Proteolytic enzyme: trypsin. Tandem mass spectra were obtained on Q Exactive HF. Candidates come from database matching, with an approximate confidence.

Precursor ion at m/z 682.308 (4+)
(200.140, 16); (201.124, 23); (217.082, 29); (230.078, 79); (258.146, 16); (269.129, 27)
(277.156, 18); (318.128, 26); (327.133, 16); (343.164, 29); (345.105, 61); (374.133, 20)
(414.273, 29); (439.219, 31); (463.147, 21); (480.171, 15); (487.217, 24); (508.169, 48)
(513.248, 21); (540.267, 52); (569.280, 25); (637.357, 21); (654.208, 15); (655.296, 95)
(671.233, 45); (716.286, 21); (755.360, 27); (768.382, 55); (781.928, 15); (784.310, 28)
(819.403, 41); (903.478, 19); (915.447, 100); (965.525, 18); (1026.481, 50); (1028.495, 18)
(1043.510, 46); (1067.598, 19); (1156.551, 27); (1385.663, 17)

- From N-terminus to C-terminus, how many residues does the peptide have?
  23 residues.

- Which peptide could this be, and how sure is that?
  NDDYYLASGDNINDIQFIDTYEK (99%)

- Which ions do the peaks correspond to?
  217.082: DT internal; 230.078: b2; 258.146: y2-H2O; 277.156: YL internal; 327.133: YY internal; 343.164: DNI internal; 345.105: b3; 374.133: SGDN internal; 439.219: y3; 480.171: a4; 508.169: b4; 513.248: y8-H2O++; 540.267: y4; 654.208: b5-NH3; 655.296: y5; 671.233: b5; 768.382: y6; 784.310: b6; 915.447: y7; 1026.481: y8-NH3; 1028.495: y18++; 1043.510: y8; 1385.663: y11

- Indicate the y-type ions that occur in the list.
  y3, y4, y5, y6, y7, y8, y11 and y18.

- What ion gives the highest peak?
  Assignment for m/z 915.447: y7, i.e. the last 7 residues (FIDTYEK), charge 1+.

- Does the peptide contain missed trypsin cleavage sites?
  None present.